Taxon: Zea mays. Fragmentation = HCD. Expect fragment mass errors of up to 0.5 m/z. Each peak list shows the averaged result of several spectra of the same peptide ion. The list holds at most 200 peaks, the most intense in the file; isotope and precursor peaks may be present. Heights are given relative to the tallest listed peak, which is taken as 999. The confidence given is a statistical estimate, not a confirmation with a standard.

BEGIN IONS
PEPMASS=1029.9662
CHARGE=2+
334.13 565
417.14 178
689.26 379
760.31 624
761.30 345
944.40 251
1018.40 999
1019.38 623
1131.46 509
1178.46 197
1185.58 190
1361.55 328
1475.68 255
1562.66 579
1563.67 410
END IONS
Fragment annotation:
ion	m/z
y3	417.14
y6	689.26
y7	760.31
y9	1018.40
y10	1131.46
y12	1361.55
y13	1475.68
y14	1562.66
b3	334.13
y7 isotope	761.30
y9 isotope	1019.38
y14 isotope	1563.67
Peptide candidates:
1. YGIYSNDDIEEAQGSLER (confidence 0.99)
PTMs: none; Explained intensity: 90%; Residues the ladder does not order: Y1-I3, Q13-S15, L16-R18